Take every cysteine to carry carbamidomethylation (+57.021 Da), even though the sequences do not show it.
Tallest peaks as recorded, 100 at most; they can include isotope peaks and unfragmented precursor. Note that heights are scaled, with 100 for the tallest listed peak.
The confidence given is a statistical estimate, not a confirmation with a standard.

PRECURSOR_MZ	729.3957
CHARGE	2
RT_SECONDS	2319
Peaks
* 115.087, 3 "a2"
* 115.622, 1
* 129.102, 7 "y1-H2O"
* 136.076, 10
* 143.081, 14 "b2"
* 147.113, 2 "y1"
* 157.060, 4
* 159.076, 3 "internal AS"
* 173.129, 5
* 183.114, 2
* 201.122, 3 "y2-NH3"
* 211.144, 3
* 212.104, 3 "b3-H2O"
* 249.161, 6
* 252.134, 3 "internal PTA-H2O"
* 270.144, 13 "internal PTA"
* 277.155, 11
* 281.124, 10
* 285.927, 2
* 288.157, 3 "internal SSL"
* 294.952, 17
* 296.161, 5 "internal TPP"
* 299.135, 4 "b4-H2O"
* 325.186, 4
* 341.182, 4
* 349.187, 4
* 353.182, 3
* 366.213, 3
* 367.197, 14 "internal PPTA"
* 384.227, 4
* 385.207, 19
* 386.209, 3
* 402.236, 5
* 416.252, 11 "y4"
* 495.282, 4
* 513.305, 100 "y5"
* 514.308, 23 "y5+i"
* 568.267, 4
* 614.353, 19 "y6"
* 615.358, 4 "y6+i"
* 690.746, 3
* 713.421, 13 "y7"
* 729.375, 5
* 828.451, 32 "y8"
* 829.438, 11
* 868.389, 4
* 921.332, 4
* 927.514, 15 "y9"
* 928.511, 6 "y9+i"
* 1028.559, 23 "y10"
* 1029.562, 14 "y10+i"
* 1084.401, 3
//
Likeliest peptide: AASSLTVDVTPPTAK
Confidence in the match: very strong, 99%
Chemical formula: C63H108N16O23
Monoisotopic mass: 1456.7773 Da
Precursor mass error: -0.3 ppm
Explained intensity: 68%
Cleavages seen: 9 of 14
Protein's organism: Homo sapiens
Precursor neutral mass: 1456.777 Da

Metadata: The origin of the sample is Homo sapiens. Fragment ions were generated by HCD.